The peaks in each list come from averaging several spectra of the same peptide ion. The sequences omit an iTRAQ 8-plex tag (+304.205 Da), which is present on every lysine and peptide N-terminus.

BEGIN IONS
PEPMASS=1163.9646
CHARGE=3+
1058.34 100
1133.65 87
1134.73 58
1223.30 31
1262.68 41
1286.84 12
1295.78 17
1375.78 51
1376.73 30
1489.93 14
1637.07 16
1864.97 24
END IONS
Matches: {"VTGMLLEMDQTEVLHLLESPEALNAK": "60%", "something unlisted": "40%"}
Assignments: y8 1133.65; y9 1262.68; y10 1375.78; b14 1864.97; b16^2 1058.34; y8+i 1134.73; y10+i 1376.73

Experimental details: Source organism: Arabidopsis thaliana. How were the ions fragmented? By CID. Fragment tolerance: 0.5 m/z.